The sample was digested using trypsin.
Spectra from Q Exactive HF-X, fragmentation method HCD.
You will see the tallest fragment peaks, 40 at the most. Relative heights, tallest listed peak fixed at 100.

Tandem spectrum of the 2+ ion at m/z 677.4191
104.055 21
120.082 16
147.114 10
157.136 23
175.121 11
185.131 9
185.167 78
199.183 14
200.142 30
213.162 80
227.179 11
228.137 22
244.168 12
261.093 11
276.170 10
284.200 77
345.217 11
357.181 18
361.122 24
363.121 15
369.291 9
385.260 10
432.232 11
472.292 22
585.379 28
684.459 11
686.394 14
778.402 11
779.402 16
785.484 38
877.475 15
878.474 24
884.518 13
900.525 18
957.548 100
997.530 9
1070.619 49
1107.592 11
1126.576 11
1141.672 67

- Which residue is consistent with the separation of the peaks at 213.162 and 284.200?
  The spacing comes out at 71.038. That corresponds to alanine (A), residue mass 71.037.

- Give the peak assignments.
  y1+	175.121
y3+	385.260
y4+	472.292
y5+	585.379
y8+	900.525
y9+	957.548
y11+	1141.672
b2+	213.162
b3+	284.200
a2+	185.167
internal AI-CO	157.136
internal AI	185.131
internal AIGD	357.181

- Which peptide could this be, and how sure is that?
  {"IVAIGDTVISPIR": 0.99}

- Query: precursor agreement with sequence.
  The calculated m/z equals 677.4087; accordingly, the error equals +15.4 ppm.